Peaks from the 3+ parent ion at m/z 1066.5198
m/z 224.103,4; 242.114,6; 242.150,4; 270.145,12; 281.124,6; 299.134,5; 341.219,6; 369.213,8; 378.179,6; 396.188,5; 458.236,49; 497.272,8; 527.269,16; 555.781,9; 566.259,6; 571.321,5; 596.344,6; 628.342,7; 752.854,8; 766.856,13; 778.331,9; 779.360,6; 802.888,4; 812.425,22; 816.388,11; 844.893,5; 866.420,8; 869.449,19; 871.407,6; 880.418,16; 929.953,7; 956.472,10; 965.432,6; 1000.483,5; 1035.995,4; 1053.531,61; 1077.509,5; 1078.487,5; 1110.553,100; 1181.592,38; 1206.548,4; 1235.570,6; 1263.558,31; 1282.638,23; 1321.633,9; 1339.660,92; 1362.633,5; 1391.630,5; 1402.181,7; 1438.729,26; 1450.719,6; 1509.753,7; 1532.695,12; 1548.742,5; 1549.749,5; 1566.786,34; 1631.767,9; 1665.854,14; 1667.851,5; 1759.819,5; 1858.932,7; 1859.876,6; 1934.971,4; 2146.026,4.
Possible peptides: {"GPSGPP[Oxidation]GPDGNKGEP[Oxidation]GVVGAVGTAGPSGPSGLPGER": "70%"}
Peak assignments:
| m/z | ion |
|---|---|
| 224.103 | b3-H2O |
| 242.114 | b3 |
| 270.145 | internal P[Oxidation]GV |
| 281.124 | b4-H2O |
| 299.134 | b4 |
| 369.213 | internal P[Oxidation]GVV |
| 378.179 | b5-H2O |
| 396.188 | b5 |
| 458.236 | y4 |
| 497.272 | internal P[Oxidation]GVVGA |
| 527.269 | y11 2+ |
| 555.781 | y12 2+ |
| 566.259 | b7 |
| 571.321 | y5 |
| 628.342 | y6 |
| 766.856 | b17 2+ |
| 778.331 | b9 |
| 812.425 | y8 |
| 816.388 | b18 2+ |
| 844.893 | b19 2+ |
| 869.449 | y9 |
| 871.407 | b20-H2O 2+ |
| 880.418 | b20 2+ |
| 929.953 | b21 2+ |
| 956.472 | y10 |
| 1035.995 | b24-NH3 2+ |
| 1053.531 | y11 |
| 1110.553 | y12 |
| 1181.592 | y13 |
| 1235.570 | a14 |
| 1263.558 | b14 |
| 1282.638 | y14 |
| 1339.660 | y15 |
| 1438.729 | y16 |
| 1509.753 | y17 |
| 1532.695 | b17 |
| 1549.749 | y18-NH3 |
| 1566.786 | y18 |
| 1631.767 | b18 |
| 1665.854 | y19 |
| 1759.819 | b20 |

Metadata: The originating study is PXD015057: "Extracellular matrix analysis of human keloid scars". Derived from Homo sapiens. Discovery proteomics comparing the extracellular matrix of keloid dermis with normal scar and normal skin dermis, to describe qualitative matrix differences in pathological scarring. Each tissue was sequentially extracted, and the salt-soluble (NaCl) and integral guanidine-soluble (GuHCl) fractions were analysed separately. Sample details: material: dermis (de-epithelialized skin); extract: 4 M guanidine hydrochloride (integral ECM fraction). The protease used was trypsin. Data acquired on Q Exactive.